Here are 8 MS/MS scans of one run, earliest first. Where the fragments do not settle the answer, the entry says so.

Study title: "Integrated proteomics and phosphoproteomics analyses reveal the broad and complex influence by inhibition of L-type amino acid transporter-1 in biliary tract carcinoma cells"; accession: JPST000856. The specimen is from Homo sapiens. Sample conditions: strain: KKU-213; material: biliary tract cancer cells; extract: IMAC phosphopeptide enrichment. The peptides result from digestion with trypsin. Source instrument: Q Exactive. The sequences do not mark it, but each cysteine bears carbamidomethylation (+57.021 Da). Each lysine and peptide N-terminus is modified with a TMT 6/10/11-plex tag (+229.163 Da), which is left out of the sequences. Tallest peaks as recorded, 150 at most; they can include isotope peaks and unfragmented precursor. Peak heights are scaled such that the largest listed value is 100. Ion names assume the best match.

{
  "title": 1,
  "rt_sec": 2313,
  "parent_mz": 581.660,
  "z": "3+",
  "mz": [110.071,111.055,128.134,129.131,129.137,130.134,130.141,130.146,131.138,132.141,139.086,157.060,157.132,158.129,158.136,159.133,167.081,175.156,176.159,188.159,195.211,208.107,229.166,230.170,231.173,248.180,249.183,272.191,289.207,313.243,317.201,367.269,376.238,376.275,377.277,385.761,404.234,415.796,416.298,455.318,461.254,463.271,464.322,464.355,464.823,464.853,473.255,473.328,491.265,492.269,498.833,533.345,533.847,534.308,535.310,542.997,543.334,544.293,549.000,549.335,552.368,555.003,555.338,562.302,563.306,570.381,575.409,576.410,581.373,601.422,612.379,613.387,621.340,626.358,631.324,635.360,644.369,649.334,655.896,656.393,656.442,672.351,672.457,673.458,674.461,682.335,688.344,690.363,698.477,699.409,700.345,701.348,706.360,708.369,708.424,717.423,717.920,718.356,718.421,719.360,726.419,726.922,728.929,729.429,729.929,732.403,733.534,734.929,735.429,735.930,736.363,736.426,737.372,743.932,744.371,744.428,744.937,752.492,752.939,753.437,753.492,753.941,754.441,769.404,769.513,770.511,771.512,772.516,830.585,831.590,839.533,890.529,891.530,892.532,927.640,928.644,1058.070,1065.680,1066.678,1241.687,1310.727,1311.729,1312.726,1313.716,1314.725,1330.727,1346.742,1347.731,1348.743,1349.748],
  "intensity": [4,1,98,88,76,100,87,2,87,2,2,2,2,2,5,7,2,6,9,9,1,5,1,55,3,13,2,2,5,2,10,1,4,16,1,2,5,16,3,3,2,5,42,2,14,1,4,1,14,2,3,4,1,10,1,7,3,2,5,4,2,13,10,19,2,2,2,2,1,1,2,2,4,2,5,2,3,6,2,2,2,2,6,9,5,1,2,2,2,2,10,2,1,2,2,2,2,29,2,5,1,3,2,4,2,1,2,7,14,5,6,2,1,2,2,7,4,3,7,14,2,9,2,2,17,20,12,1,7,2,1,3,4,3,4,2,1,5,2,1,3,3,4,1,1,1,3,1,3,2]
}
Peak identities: 130.13 [tag reporter], 128.13 [tag reporter], 129.13 [tag reporter], 130.14 [tag reporter], 131.14 [tag reporter], 129.14 [tag reporter], 230.17 [tag ion], 464.32 [y4 2+], 718.36 [b6-H3PO4], 562.30 [b4], 376.28 [y1], 415.80 [y3 2+], 491.27 [b3], 464.82 [y4 2+ isotope], 534.31 [a4], 317.20 [b1], 830.59 [y3], 649.33 [b5], 404.23 [b2], 289.21 [a1], 463.27 [a3], 631.32 [b5-H2O], 549.00 [precursor-H3PO4 3+], 719.36 [b6-H3PO4 isotope], 927.64 [y4], 376.24 [a2], 549.34 [precursor-H3PO4 3+ isotope], 473.26 [b3-H2O], 621.34 [a5], 231.17 [tag ion isotope], 416.30 [y3 2+ isotope], 498.83 [y5-H3PO4 2+], 544.29 [b4-H2O], 635.36 [b9-H3PO4 2+], 563.31 [b4 isotope], 733.53 [y2], 132.14 [tag reporter isotope], 130.15 [tag reporter], 831.59 [y3 isotope], 492.27 [b3 isotope], 552.37 [int PPK], 928.64 [y4 isotope], 377.28 [y1 isotope], 367.27 [y2 2+], 535.31 [a4 isotope]
What it could be:
#1 SSSASS[+79.9663]PPKK, 99%
Modifications: phosphorylation on S6 | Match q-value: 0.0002 | Observed mass: 1741.958 Da | Stretches of unproven order: none

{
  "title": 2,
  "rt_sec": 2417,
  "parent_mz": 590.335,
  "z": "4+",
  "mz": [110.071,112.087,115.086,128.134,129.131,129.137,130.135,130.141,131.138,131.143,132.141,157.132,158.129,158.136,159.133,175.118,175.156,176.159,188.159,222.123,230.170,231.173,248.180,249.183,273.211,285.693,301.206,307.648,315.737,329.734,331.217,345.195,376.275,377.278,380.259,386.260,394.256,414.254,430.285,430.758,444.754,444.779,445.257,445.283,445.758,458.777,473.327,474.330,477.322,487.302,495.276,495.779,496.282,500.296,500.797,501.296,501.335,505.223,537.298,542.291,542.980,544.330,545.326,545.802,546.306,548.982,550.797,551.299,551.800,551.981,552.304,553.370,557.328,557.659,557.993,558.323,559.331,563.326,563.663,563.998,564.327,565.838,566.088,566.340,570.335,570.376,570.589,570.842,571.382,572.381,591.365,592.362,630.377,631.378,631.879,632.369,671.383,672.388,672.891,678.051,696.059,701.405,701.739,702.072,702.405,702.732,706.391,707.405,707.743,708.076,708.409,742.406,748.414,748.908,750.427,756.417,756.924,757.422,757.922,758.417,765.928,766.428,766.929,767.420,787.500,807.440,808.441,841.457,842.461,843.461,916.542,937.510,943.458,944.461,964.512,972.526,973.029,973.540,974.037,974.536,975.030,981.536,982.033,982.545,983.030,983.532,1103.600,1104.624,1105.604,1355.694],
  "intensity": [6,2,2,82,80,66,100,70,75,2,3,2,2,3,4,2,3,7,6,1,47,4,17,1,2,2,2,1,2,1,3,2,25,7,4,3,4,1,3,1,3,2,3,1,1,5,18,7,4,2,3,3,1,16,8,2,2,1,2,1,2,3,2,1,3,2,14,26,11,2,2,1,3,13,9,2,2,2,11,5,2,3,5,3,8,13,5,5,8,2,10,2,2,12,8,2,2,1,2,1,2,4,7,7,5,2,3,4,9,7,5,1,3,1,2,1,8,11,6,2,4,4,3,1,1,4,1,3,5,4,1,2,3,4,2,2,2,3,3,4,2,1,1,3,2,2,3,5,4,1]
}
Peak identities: 130.14 [tag reporter], 128.13 [tag reporter], 129.13 [tag reporter], 131.14 [tag reporter], 130.14 [tag reporter], 129.14 [tag reporter], 230.17 [tag ion], 376.28 [y1], 500.30 [b5-H3PO4 2+], 631.38 [y7 2+], 500.80 [b5-H3PO4 2+ isotope], 631.88 [y7 2+ isotope], 377.28 [y1 isotope], 566.09 [precursor-H3PO4 4+ isotope], 458.78 [b4 2+], 807.44 [y5], 394.26 [b3 2+], 231.17 [tag ion isotope], 477.32 [y2], 132.14 [tag reporter isotope], 706.39 [y4], 565.84 [precursor-H3PO4 4+], 566.34 [precursor-H3PO4 4+ 2nd isotope], 273.21 [a1], 131.14 [tag reporter], 301.21 [b1], 501.30 [b5-H3PO4 2+ 2nd isotope], 672.89 [y8-H3PO4 2+], 329.73 [b2 2+], 808.44 [y5 isotope], 916.54 [b4], 787.50 [b3]
What it could be:
#1 AKEET[+79.9663]PKTDNTK, 99%
Modifications: phosphorylation on T5 | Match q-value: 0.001 | Observed mass: 2357.311 Da | Stretches of unproven order: P6-K7, D9-N10

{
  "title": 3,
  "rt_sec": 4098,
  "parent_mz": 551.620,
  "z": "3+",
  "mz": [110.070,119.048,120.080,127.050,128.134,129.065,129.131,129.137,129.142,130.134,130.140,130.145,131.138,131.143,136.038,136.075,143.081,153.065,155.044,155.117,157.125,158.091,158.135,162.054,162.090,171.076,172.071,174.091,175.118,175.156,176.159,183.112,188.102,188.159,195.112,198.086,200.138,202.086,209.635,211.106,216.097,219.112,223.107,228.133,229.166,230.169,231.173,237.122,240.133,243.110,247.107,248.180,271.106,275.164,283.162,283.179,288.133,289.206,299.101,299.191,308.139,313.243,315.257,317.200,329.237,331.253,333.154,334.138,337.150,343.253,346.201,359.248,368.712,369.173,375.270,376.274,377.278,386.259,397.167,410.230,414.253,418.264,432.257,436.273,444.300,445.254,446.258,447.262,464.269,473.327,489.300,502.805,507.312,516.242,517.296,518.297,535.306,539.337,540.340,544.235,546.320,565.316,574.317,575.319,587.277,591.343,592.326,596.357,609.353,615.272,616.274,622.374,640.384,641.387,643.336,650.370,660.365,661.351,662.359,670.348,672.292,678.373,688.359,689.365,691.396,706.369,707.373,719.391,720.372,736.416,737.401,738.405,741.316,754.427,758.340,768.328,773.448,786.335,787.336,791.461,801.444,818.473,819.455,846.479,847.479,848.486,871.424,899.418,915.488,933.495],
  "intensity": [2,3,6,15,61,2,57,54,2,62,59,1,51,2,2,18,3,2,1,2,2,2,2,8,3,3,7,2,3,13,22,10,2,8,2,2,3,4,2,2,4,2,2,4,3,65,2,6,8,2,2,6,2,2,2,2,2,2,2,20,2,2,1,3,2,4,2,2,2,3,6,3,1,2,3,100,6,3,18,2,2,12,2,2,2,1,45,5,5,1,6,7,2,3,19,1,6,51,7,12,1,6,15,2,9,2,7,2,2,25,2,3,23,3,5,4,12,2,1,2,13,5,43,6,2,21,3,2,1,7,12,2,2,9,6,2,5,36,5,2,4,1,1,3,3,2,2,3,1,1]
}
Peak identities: 376.27 [y1], 230.17 [tag ion], 130.13 [tag reporter], 128.13 [tag reporter], 130.14 [tag reporter], 129.13 [tag reporter], 129.14 [tag reporter], 539.34 [y2], 131.14 [tag reporter], 446.26 [b2-H3PO4], 688.36 [b5-H3PO4], 786.34 [b5], 615.27 [b3], 640.38 [y3], 517.30 [b3-H3PO4], 136.08 [Y immonium], 397.17 [b1], 574.32 [b4-H3PO4], 672.29 [b4], 737.40 [y4-NH3], 544.24 [b2], 754.43 [y4], 587.28 [a3], 736.42 [y4-H2O], 172.07 [int GN], 540.34 [y2 isotope], 689.37 [b5-H3PO4 isotope], 377.28 [y1 isotope], 758.34 [a5], 120.08 [F immonium], 787.34 [b5 isotope], 447.26 [b2-H3PO4 isotope], 801.44 [b6-H3PO4], 216.10 [int NT], 228.13 [int NL], 622.37 [y3-H2O], 641.39 [y3 isotope], 200.14 [int NL-CO], 359.25 [y1-NH3], 516.24 [a2], 899.42 [b6], 219.11 [int FA], 198.09 [int NT-H2O], 738.41 [y4-NH3 isotope], 188.10 [int NT-CO], 243.11 [int AGN], 616.27 [b3 isotope], 871.42 [a6], 129.07 [int AG], 231.17 [tag ion isotope], 129.14 [tag reporter], 575.32 [b4-H3PO4 isotope], 369.17 [a1], 131.14 [tag reporter], 768.33 [b5-H2O], 915.49 [b7-H3PO4], 368.71 [y4-H2O 2+], 130.15 [tag reporter], 518.30 [b3-H3PO4 isotope]
What it could be:
#1 S[+79.9663]FAGNLNTYK, 99%
Modifications: phosphorylation on S1 | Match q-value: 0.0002 | Observed mass: 1651.838 Da | Stretches of unproven order: none

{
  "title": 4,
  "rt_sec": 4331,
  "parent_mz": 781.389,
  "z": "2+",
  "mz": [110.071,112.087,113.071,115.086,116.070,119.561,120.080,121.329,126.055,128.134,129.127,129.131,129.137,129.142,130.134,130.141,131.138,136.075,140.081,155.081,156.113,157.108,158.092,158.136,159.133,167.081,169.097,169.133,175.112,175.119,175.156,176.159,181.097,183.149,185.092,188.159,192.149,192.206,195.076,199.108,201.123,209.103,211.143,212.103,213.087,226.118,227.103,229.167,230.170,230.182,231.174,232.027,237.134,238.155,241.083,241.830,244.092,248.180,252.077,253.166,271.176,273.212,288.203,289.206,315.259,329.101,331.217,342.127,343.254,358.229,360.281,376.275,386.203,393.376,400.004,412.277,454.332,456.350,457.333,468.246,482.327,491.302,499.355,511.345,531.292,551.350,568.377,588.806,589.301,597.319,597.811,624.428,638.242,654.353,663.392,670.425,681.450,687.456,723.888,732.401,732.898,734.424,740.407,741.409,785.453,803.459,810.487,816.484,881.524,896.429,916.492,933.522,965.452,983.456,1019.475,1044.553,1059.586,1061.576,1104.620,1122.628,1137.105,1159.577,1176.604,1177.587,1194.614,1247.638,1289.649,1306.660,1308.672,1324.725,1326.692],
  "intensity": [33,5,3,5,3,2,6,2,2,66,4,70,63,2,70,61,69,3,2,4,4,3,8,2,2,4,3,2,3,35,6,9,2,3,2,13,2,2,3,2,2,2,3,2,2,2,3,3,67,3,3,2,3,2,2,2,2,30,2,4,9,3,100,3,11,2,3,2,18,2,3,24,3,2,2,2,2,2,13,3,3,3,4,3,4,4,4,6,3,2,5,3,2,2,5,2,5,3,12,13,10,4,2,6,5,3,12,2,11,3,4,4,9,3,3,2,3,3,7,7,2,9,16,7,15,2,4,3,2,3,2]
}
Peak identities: 288.20 [y2], 129.13 [tag reporter], 130.13 [tag reporter], 131.14 [tag reporter], 230.17 [tag ion], 128.13 [tag reporter], 129.14 [tag reporter], 130.14 [tag reporter], 175.12 [y1], 343.25 [b1], 1176.60 [b8-H3PO4], 732.40 [precursor-H3PO4 2+], 315.26 [a1], 732.90 [precursor-H3PO4 2+ isotope], 271.18 [y2-NH3], 965.45 [y8-H3PO4], 158.09 [y1-NH3], 120.08 [F immonium], 588.81 [b8-H3PO4 2+], 112.09 [R-NH3 immonium], 933.52 [b6-H3PO4], 568.38 [b3-H3PO4], 499.36 [b2], 129.13 [tag reporter], 531.29 [y4], 231.17 [tag ion isotope], 157.11 [y1-H2O], 1061.58 [b7-H3PO4], 896.43 [y7], 482.33 [b2-NH3], 289.21 [y2 isotope], 386.20 [y3-NH3], 129.14 [tag reporter]
What it could be:
#1 LRS[+79.9663]FSMQDLR, 98%
Modifications: phosphorylation on S3 | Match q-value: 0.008 | Observed mass: 1560.763 Da | Stretches of unproven order: F4-M6, Q7-D8

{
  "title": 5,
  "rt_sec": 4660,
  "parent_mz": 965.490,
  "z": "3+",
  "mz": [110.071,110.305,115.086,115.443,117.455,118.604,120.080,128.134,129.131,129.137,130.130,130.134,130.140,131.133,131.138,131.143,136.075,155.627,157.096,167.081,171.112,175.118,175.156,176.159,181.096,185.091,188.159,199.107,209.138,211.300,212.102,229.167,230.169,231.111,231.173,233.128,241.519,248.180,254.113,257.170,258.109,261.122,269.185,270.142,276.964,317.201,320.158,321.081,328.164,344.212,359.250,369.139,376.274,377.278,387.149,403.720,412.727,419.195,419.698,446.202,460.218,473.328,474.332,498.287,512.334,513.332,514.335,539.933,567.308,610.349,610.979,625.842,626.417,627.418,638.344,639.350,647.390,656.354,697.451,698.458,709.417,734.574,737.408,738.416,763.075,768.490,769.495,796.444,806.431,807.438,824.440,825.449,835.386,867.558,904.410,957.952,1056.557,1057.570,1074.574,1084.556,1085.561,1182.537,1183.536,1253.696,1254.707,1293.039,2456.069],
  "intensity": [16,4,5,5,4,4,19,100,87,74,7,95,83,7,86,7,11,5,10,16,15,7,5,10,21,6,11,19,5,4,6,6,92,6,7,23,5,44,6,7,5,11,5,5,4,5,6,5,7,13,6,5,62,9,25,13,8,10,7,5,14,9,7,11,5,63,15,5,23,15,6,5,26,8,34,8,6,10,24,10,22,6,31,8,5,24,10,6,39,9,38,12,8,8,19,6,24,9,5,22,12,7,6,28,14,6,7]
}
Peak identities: 128.13 [tag reporter], 130.13 [tag reporter], 230.17 [tag ion], 129.13 [tag reporter], 131.14 [tag reporter], 130.14 [tag reporter], 129.14 [tag reporter], 513.33 [y2], 376.27 [y1], 824.44 [b8-H3PO4], 638.34 [b6-H3PO4], 737.41 [b7-H3PO4], 1253.70 [y10], 626.42 [y3], 387.15 [int PSSD], 697.45 [y4], 768.49 [y5], 233.13 [int PY-CO], 567.31 [b5-H3PO4], 1084.56 [b10-H3PO4], 181.10 [int PT-H2O], 120.08 [F immonium], 199.11 [int PT], 904.41 [b8-H2O], 167.08 [int SP-H2O], 110.07 [H immonium], 514.34 [y2 isotope], 171.11 [int AV], 460.22 [int PTFN], 1254.71 [y10 isotope], 344.21 [b2], 825.45 [b8-H3PO4 isotope], 1085.56 [b10-H3PO4 isotope], 261.12 [int PY], 136.08 [Y immonium], 498.29 [b4], 157.10 [int SP-CO], 769.50 [y5 isotope], 698.46 [y4 isotope], 377.28 [y1 isotope], 835.39 [b7], 867.56 [y6], 639.35 [b6-H3PO4 isotope], 738.42 [b7-H3PO4 isotope], 627.42 [y3 isotope], 131.13 [tag reporter], 231.17 [tag ion isotope], 257.17 [y2 2+], 131.14 [tag reporter], 130.13 [tag reporter], 1182.54 [b10], 212.10 [int NP], 1183.54 [b10 isotope], 185.09 [int SP], 359.25 [y1-NH3], 446.20 [int FNPS]
What it could be:
#1 GGPGS[+79.9663]AVSPYPTFNPSSDVAALHK, 98%
Modifications: phosphorylation on S5 | Observed mass: 2893.448 Da | Stretches of unproven order: G1-G2, P3-G4, S5-V7, S8-Y10, P11-N14, P15-D18

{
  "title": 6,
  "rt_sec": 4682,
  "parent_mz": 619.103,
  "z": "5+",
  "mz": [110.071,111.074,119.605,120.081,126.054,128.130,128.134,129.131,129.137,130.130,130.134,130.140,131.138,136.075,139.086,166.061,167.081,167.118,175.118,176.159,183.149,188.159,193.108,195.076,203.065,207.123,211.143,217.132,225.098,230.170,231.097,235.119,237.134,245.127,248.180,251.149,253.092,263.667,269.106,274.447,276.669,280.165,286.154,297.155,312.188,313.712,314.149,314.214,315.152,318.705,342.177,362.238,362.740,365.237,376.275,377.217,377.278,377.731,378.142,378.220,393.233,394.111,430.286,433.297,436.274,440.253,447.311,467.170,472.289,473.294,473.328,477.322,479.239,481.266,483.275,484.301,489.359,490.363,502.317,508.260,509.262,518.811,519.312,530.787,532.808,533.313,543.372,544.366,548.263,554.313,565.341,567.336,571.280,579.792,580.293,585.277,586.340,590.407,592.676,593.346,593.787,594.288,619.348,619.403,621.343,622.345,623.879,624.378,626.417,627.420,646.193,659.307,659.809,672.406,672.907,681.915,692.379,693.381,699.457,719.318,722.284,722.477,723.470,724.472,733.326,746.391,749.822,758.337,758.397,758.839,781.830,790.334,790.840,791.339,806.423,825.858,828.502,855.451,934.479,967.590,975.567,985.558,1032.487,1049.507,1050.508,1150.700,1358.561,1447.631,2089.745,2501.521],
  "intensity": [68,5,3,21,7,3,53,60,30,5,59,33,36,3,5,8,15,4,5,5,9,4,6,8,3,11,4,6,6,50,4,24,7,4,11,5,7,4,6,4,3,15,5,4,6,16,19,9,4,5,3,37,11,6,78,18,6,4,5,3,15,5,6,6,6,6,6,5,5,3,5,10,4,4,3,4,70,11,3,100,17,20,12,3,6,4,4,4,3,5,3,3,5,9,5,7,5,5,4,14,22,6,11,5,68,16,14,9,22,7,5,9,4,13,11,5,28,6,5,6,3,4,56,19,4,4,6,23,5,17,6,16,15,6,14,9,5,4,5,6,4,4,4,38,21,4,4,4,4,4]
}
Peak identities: 508.26 [b2], 376.28 [y1], 489.36 [y2], 110.07 [H immonium], 621.34 [b3], 129.13 [tag reporter], 130.13 [tag reporter], 723.47 [y4], 128.13 [tag reporter], 230.17 [tag ion], 1049.51 [b7], 362.24 [y4 2+], 131.14 [tag reporter], 130.14 [tag reporter], 129.14 [tag reporter], 692.38 [b4], 235.12 [int PH], 593.79 [b8 2+], 626.42 [y3], 120.08 [F immonium], 1050.51 [b7 isotope], 518.81 [y7-H3PO4 2+], 724.47 [y4 isotope], 509.26 [b2 isotope], 790.33 [b11 2+], 622.35 [b3 isotope], 313.71 [y3 2+], 790.84 [b11 2+ isotope], 393.23 [b1], 806.42 [b5], 623.88 [y9-H3PO4 2+], 593.35 [a3], 672.41 [y10-H3PO4 2+], 519.31 [y7-H3PO4 2+ isotope], 362.74 [y4 2+ isotope], 207.12 [int PH-CO], 672.91 [y10-H3PO4 2+ isotope], 490.36 [y2 isotope], 183.15 [int PL-CO], 659.31 [b9 2+], 314.21 [y3 2+ isotope], 624.38 [y9-H3PO4 2+ isotope], 825.86 [b12 2+], 253.09 [int DH], 627.42 [y3 isotope], 585.28 [b8-NH3 2+], 377.28 [y1 isotope], 967.59 [y6], 594.29 [b8 2+ isotope], 693.38 [b4 isotope], 225.10 [int DH-CO], 719.32 [int PPLS[+79.9663]PF], 365.24 [a1], 781.83 [b11-NH3 2+], 269.11 [int HM], 791.34 [b11 2+ 2nd isotope], 217.13 [int PF-CO], 251.15 [int HI], 394.11 [int MM[+15.9949]D], 934.48 [b6], 111.07 [H immonium isotope], 378.14 [int PLS[+79.9663]], 130.13 [tag reporter], 211.14 [int PL], 484.30 [y6 2+], 479.24 [int PFPH], 659.81 [b9 2+ isotope], 245.13 [int PF], 1032.49 [b7-NH3], 481.27 [y10 3+], 128.13 [tag reporter], 136.08 [Y immonium]
What it could be:
#1 YDLANQDHMM[+15.9949]DAPPLS[+79.9663]PFPHIK, 95%
#2 YDLANQDHM[+15.9949]MDAPPLS[+79.9663]PFPHIK, 5%
The fragments leave the site open.
Modifications: oxidation on M10 and phosphorylation on S16 | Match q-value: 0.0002 | Observed mass: 3090.479 Da | Stretches of unproven order: M10-D11, P13-S16, P17-F18

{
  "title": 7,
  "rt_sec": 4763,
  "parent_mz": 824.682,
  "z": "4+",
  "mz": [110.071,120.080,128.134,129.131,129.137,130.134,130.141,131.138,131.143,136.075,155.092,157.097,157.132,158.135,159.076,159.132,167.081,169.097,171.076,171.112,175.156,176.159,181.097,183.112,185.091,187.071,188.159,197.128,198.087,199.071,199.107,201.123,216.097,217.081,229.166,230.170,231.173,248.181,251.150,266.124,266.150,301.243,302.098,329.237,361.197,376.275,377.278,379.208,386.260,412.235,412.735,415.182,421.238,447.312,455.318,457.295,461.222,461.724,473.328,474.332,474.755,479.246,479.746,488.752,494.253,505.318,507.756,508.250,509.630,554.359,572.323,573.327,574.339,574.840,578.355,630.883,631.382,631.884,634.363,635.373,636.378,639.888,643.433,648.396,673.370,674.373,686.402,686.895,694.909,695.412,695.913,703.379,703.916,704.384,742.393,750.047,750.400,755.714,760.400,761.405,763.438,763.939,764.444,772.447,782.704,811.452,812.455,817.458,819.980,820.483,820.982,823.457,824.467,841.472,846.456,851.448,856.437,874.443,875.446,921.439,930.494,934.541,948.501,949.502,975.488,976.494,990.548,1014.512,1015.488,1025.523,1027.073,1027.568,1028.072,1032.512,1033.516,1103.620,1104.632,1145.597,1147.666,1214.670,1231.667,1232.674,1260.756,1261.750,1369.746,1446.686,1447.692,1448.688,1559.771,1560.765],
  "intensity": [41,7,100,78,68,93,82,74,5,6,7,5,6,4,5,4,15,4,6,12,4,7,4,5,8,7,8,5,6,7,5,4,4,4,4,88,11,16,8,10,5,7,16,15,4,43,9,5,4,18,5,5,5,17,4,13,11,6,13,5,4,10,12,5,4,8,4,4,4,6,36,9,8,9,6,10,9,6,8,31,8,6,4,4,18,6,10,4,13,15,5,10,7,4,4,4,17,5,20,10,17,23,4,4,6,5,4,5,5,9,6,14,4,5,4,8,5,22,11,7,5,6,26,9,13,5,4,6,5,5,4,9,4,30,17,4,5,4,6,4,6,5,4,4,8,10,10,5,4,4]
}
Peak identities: 128.13 [tag reporter], 130.13 [tag reporter], 230.17 [tag ion], 130.14 [tag reporter], 129.13 [tag reporter], 131.14 [tag reporter], 129.14 [tag reporter], 376.28 [y1], 110.07 [H immonium], 572.32 [b3], 1032.51 [b8], 763.94 [y9-H3PO4 2+ isotope], 874.44 [b6], 760.40 [b5], 673.37 [b4], 1033.52 [b8 isotope], 763.44 [y9-H3PO4 2+], 302.10 [int GED], 329.24 [b1], 695.41 [y8-H3PO4 2+ isotope], 694.91 [y8-H3PO4 2+], 457.30 [b2], 975.49 [b7], 875.45 [b6 isotope], 231.17 [tag ion isotope], 703.38 [y4-H3PO4], 630.88 [y7-H3PO4 2+], 761.41 [b5 isotope], 1447.69 [b12 isotope], 1446.69 [b12], 574.84 [y6-H3PO4 2+ isotope], 631.38 [y7-H3PO4 2+ isotope], 1027.57 [y14-H3PO4 2+ isotope], 377.28 [y1 isotope], 573.33 [b3 isotope], 574.34 [y6-H3PO4 2+], 505.32 [y2], 634.36 [y3], 301.24 [a1], 674.37 [b4 isotope], 1147.67 [y6-H3PO4], 631.88 [y7-H3PO4 2+ 2nd isotope], 379.21 [int IHQ], 1015.49 [b8-NH3], 695.91 [y8-H3PO4 2+ 2nd isotope], 856.44 [b6-H2O], 1448.69 [b12 2nd isotope], 415.18 [int LGED], 819.98 [y10-H3PO4 2+], 131.14 [tag reporter], 976.49 [b7 isotope], 1560.77 [b13 isotope], 1027.07 [y14-H3PO4 2+], 1028.07 [y14-H3PO4 2+ 2nd isotope], 742.39 [b5-H2O], 1261.75 [y7-H3PO4 isotope], 1559.77 [b13], 1145.60 [b9], 764.44 [y9-H3PO4 2+ 2nd isotope], 1260.76 [y7-H3PO4], 704.38 [y4-H3PO4 isotope]
What it could be:
#1 VQDTSNTGLGEDIIHQLSKS[+79.9663]EEK, 70%
#2 VQDTSNTGLGEDIIHQLS[+79.9663]KSEEK, 25%
The fragments leave the site open.
Observed mass: 3294.699 Da

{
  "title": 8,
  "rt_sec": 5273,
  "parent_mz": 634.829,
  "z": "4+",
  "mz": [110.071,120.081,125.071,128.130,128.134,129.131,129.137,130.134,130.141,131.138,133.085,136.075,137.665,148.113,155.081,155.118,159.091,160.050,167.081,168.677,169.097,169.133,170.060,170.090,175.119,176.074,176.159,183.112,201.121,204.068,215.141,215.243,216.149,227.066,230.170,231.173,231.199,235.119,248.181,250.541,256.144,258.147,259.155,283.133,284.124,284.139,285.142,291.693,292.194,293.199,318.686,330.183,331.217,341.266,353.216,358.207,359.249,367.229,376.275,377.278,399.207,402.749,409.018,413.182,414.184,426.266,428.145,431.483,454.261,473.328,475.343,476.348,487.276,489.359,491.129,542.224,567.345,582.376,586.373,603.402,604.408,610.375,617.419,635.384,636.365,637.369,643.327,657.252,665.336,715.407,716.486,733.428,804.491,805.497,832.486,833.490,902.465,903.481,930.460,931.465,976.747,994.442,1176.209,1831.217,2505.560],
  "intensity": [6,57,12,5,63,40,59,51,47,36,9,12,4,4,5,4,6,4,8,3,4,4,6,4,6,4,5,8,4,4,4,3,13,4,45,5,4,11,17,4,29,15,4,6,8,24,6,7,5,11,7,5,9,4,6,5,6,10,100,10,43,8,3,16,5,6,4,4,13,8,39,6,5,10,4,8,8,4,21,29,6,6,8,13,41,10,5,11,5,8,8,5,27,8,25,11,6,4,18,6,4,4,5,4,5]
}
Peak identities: 376.28 [y1], 128.13 [tag reporter], 129.14 [tag reporter], 120.08 [F immonium], 130.13 [tag reporter], 130.14 [tag reporter], 230.17 [tag ion], 129.13 [tag reporter], 475.34 [y2], 131.14 [tag reporter], 603.40 [y3], 832.49 [b6-H3PO4], 586.37 [y3-NH3], 930.46 [b6], 413.18 [int PWE], 454.26 [b2], 657.25 [int PWEED], 833.49 [b6-H3PO4 isotope], 367.23 [b1], 377.28 [y1 isotope], 716.49 [y4], 542.22 [int PWEE], 567.35 [b3], 318.69 [b4-H3PO4 2+], 931.47 [b6 isotope], 902.47 [a6], 359.25 [y1-NH3], 604.41 [y3 isotope], 426.27 [a2], 476.35 [y2 isotope], 110.07 [H immonium], 159.09 [W immonium], 414.18 [int PWE isotope], 128.13 [tag reporter], 231.17 [tag ion isotope]
What it could be:
#1 HSLS[+79.9663]PVPWEEDSFLQVK, 99%
Modifications: phosphorylation on S4 | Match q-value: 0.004 | Observed mass: 2535.287 Da | Stretches of unproven order: S4-V6, P7-F13